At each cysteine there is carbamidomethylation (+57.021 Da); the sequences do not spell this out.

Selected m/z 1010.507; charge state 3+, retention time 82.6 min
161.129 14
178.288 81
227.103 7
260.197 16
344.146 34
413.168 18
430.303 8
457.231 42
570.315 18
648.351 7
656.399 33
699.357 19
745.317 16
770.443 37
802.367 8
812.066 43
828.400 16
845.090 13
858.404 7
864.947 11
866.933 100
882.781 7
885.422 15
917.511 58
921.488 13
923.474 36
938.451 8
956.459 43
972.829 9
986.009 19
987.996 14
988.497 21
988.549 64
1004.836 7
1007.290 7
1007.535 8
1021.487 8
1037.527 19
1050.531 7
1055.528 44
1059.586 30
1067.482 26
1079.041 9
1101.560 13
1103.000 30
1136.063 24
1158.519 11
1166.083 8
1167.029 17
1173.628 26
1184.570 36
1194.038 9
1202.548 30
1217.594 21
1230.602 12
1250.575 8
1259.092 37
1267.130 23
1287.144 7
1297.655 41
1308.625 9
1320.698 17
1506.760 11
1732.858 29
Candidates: no confident match

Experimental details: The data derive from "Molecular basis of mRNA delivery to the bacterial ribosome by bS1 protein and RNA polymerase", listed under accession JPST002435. The origin of the sample is Escherichia coli. Sample conditions: fraction: peptide SEC fraction 6. Proteins were subjected to digestion with trypsin. Precursors were fragmented using HCD; instrument: Orbitrap Fusion Lumos.